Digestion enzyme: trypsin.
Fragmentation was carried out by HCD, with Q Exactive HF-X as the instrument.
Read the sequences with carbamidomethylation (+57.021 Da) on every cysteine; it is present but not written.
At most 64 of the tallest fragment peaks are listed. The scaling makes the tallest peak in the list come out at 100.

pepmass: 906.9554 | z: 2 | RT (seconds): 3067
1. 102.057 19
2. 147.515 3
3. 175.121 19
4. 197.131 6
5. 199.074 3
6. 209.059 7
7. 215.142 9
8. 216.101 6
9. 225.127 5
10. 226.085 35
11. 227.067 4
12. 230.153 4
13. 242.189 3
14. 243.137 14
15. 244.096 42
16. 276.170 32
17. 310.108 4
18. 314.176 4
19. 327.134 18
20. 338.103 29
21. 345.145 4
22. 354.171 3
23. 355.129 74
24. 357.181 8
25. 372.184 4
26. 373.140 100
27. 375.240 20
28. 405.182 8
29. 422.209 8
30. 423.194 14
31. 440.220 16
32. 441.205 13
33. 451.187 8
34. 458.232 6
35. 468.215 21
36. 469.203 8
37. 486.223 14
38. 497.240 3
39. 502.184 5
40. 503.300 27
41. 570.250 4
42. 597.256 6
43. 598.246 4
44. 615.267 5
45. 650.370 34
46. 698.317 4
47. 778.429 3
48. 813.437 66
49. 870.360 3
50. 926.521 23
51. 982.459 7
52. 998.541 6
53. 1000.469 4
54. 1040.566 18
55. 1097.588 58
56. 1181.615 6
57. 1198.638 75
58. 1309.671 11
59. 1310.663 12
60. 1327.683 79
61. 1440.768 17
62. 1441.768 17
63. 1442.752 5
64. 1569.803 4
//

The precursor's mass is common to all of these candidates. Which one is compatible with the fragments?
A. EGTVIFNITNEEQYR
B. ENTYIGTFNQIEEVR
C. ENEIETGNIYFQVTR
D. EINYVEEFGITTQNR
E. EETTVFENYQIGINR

C, peptide ENEIETGNIYFQVTR. Matched fragment ions of the b and y series: 1 for A, 4 for B, 18 for C, 3 for D and 1 for E.

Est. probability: 99%
Explained peaks: 373.140 b3, 1327.683 y11, 1198.638 y10, 355.129 b3-H2O, 813.437 y6, 1097.588 y9, 244.096 b2, 226.085 b2-H2O, 650.370 y5, 276.170 y2, 503.300 y4, 926.521 y7, 468.215 b4-H2O, 375.240 y3, 102.057 a1, 175.121 y1, 1040.566 y8, 1441.768 y12 13C, 1440.768 y12, 243.137 internal EI, 486.223 b4, 1310.663 y11-NH3, 1309.671 y11-H2O, 215.142 internal EI-CO, 469.203 b4-NH3, 357.181 internal NEI, 982.459 b9-H2O, 597.256 b5-H2O, 458.232 a4, 1181.615 y10-NH3, 216.101 a2, 615.267 b5, 225.127 internal EI-H2O, 1000.469 b9, 227.067 b2-NH3, 1569.803 y13, 372.184 internal EIE, 598.246 b5-NH3, 345.145 a3, 354.171 internal EIE-H2O, 870.360 b8-NH3